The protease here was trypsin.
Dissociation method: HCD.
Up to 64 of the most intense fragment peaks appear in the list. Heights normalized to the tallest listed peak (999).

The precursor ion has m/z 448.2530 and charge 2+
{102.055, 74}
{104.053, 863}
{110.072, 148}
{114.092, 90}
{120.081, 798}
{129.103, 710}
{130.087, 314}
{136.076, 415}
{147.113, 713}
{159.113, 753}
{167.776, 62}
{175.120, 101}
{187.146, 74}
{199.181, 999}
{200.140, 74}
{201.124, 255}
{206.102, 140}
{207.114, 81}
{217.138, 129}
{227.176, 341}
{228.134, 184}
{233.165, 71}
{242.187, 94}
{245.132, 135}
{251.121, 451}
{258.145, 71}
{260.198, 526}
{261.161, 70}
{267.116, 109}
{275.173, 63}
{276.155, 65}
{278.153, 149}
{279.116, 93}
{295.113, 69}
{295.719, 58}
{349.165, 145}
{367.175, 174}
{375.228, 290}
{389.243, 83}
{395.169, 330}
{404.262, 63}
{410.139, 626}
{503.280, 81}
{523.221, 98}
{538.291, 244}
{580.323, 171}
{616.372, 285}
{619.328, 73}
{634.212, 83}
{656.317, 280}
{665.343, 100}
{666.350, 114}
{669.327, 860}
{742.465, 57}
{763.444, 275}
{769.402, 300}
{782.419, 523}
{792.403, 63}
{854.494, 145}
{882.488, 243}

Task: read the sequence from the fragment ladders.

Neutral mass 894.491 Da (precursor m/z 448.2530, 2+).

The y ions, taken from the C-terminus, build up from water plus a proton (19.018):
y1 147.113: +128.095 = K
y2 260.198: +113.085 = L/I
y3 375.228: +115.030 = D
y4 538.291: +163.063 = Y
y5 669.327: +131.036 = M
y6 782.419: +113.092 = L/I
From the last y ion to the whole peptide (MH+): 113.08 = L/I

Matched peptide: ILMYDLK. Calculated mass: 894.488 Da. The steps do not tell L from I, so the letters chosen there are not shown by the ladders.

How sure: 99%
What each peak is: 147.113 -> y1, 260.198 -> y2, 375.228 -> y3, 538.291 -> y4, 669.327 -> y5, 782.419 -> y6, 227.176 -> b2, 129.103 -> y1-H2O, 130.087 -> y1-NH3, 242.187 -> y2-H2O, 199.181 -> a2, 217.138 -> int(LM-CO), 245.132 -> int(LM), 267.116 -> int(MY-CO), 295.113 -> int(MY), 410.139 -> int(MYD), 523.221 -> int(LMYD), 104.053 -> Imm-M, 136.076 -> Imm-Y